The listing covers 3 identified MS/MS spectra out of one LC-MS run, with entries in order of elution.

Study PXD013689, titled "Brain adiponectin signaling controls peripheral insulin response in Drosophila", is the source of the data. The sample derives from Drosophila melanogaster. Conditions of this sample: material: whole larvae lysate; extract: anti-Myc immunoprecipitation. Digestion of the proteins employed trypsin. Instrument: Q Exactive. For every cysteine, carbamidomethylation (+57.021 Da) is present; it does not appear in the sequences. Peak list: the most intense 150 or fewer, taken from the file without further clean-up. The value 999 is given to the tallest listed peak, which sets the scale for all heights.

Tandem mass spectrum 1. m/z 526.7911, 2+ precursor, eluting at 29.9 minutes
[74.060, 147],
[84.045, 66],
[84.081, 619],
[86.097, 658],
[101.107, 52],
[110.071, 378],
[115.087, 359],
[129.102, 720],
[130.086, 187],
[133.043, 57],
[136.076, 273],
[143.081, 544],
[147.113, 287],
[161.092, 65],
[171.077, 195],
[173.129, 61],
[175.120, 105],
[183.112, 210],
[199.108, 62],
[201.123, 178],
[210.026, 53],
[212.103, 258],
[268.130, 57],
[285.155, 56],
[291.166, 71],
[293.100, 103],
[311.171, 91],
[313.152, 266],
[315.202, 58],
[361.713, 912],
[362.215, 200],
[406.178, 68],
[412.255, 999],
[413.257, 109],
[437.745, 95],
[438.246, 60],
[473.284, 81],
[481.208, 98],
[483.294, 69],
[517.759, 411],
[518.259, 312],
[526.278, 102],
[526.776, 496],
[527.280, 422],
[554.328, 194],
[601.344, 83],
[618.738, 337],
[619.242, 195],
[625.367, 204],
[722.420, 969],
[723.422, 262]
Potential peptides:
  AASTPAAAPPAK - 0.99
Labelled peaks: 74.060 T immonium, 84.081 K-NH3 immonium, 101.107 K immonium, 115.087 a2, 129.102 y1-H2O, 130.086 y1-NH3, 143.081 b2, 147.113 y1, 199.108 internal TP, 201.123 y2-NH3, 212.103 b3-H2O, 311.171 internal PAAA, 313.152 b4-H2O, 315.202 y3, 361.713 y8++, 362.215 y8++ M+1, 412.255 y4, 413.257 y4 M+1, 483.294 y5, 554.328 y6, 625.367 y7, 722.420 y8, 723.422 y8 M+1

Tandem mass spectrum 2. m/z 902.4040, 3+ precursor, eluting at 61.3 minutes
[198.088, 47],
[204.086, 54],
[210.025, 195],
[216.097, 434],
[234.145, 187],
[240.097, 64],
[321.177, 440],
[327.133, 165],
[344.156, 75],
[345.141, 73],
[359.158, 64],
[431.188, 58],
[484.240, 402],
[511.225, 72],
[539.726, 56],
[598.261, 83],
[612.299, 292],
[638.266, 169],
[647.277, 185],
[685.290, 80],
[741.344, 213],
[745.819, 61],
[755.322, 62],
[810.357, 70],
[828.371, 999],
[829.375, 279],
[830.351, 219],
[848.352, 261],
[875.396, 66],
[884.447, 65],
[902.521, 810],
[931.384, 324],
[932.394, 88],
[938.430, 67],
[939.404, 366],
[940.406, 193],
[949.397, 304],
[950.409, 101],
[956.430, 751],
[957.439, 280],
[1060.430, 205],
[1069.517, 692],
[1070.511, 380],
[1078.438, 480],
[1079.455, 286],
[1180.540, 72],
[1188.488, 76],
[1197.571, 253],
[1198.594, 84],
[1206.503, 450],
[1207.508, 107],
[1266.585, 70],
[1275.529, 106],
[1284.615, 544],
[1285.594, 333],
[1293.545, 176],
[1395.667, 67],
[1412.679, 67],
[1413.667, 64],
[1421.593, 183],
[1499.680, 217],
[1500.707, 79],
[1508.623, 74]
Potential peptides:
  ASQSHSSYTEQSQSQLQSEQYSSK - 0.99
Labelled peaks: 198.088 internal SQ-H2O, 216.097 internal SQ, 234.145 y2, 321.177 y3, 327.133 internal EQS-H2O, 344.156 internal QSQ, 345.141 internal EQS, 359.158 internal TEQ, 431.188 internal QSQS, 484.240 y4, 511.225 b5, 539.726 b10++, 598.261 b6, 612.299 y5, 638.266 b12-H2O++, 647.277 b12++, 685.290 b7, 741.344 y6, 745.819 b14-H2O++, 810.357 y7-H2O, 828.371 y7, 829.375 y7 M+1, 830.351 b8-H2O, 848.352 b8, 875.396 b16++, 931.384 b9-H2O, 932.394 b9-H2O M+1, 938.430 y8-H2O, 949.397 b9, 950.409 b9 M+1, 956.430 y8, 957.439 y8 M+1, 1060.430 b10-H2O, 1069.517 y9, 1078.438 b10, 1180.540 y10-NH3, 1188.488 b11-H2O, 1197.571 y10, 1206.503 b11, 1207.508 b11 M+1, 1266.585 y11-H2O, 1275.529 b12-H2O, 1284.615 y11, 1293.545 b12, 1412.679 y12, 1421.593 b13, 1499.680 y13, 1508.623 b14

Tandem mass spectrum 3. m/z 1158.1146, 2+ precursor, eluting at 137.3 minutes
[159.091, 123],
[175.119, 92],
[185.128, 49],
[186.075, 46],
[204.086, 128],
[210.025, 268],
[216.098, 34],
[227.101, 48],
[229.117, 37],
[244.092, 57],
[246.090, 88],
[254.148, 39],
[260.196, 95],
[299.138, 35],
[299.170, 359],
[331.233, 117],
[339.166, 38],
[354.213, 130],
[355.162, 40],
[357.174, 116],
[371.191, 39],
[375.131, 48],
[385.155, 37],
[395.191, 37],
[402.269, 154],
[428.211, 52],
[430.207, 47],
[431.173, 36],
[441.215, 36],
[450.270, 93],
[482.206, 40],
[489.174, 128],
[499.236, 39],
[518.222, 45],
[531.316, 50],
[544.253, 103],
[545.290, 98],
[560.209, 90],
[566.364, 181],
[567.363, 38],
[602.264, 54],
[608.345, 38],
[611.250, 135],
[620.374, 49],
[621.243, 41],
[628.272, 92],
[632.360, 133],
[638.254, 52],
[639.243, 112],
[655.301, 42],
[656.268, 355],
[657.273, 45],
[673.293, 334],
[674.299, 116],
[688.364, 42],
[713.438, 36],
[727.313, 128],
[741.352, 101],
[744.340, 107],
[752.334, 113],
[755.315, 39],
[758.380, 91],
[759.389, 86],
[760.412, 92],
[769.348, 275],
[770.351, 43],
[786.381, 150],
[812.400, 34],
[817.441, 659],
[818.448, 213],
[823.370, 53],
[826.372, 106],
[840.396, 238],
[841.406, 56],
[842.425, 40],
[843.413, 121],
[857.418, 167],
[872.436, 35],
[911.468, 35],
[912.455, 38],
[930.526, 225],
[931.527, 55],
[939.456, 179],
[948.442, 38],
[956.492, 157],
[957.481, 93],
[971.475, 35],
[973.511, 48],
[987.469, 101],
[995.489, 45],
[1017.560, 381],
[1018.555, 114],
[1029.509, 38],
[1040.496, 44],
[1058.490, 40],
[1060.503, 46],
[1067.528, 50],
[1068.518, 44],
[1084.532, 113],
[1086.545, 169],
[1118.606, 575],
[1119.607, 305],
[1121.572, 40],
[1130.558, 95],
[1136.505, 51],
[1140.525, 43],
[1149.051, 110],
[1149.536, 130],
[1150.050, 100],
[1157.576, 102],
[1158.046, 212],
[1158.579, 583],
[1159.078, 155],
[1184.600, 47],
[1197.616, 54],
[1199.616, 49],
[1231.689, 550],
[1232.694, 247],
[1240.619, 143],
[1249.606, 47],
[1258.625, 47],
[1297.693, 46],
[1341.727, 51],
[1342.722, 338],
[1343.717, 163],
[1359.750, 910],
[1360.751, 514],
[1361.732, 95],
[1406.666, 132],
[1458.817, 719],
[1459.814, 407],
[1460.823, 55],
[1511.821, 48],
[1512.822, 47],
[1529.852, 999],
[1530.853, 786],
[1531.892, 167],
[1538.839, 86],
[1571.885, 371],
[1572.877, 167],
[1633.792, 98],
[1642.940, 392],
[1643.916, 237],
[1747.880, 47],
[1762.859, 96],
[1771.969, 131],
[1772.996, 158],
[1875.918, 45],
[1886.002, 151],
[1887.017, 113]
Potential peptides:
  LANMNEIAVQLTSLGQTEAALK - 0.99
Labelled peaks: 185.128 b2, 216.098 internal NE-CO, 244.092 internal NE, 246.090 internal NM, 260.196 y2, 299.170 b3, 331.233 y3, 339.166 internal NEI-H2O, 357.174 internal NEI, 375.131 internal MNE, 402.269 y4, 428.211 internal NEIA, 430.207 b4, 431.173 internal ANMN, 489.174 internal NMNE, 531.316 y5, 544.253 b5, 632.360 y6, 656.268 b6-NH3, 657.273 b6-NH3 M+1, 673.293 b6, 674.299 b6 M+1, 760.412 y7, 769.348 b7-NH3, 770.351 b7-NH3 M+1, 786.381 b7, 817.441 y8, 818.448 y8 M+1, 840.396 b8-NH3, 841.406 b8-NH3 M+1, 857.418 b8, 930.526 y9, 931.527 y9 M+1, 939.456 b9-NH3, 956.492 b9, 1017.560 y10, 1018.555 y10 M+1, 1067.528 b10-NH3, 1084.532 b10, 1118.606 y11, 1119.607 y11 M+1, 1197.616 b11, 1231.689 y12, 1232.694 y12 M+1, 1341.727 y13-H2O, 1342.722 y13-NH3, 1343.717 y13-NH3 M+1, 1359.750 y13, 1360.751 y13 M+1, 1458.817 y14, 1459.814 y14 M+1, 1460.823 y14 M+2, 1511.821 y15-H2O, 1512.822 y15-H2O M+1, 1529.852 y15, 1530.853 y15 M+1, 1642.940 y16, 1771.969 y17, 1886.002 y18, 1887.017 y18 M+1